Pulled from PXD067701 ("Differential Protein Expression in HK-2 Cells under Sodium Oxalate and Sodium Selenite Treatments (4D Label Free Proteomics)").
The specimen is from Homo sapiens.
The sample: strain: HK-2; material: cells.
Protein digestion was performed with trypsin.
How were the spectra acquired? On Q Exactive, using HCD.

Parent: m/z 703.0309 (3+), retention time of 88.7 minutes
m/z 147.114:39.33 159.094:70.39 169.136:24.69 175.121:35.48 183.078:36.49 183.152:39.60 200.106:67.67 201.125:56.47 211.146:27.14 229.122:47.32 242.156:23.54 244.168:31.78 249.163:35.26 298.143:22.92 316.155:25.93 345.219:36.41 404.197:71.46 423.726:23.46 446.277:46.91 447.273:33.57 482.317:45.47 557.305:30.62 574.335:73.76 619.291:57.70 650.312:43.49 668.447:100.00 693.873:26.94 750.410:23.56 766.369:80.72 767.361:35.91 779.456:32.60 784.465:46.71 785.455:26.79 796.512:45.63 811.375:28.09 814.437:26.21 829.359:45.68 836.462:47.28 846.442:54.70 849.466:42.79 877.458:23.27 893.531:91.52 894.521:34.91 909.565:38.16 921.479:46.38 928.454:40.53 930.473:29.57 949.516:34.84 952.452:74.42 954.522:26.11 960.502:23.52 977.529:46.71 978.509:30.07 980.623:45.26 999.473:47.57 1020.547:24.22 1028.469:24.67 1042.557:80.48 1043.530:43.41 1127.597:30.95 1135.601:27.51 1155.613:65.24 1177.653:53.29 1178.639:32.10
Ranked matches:
1. LPNRPETSFLWFTNPC[Carbamidomethyl]K	85%
Molecular formula: C97H143N25O26S
Calculated monoisotopic mass: 2106.0357 Da
Share of listed intensity explained: 25%
Bond coverage: 8 of 16
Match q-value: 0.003
Taxon: Homo sapiens
Assigned peaks: y6 at 766.369; b9 at 1042.557; y7 at 952.452; y3 at 404.197; W immonium at 159.094; b10 at 1155.613; y5 at 619.291; y10 2+ at 650.312; a2 at 183.152; y1 at 147.114; b2 at 211.146; b8-H2O at 877.458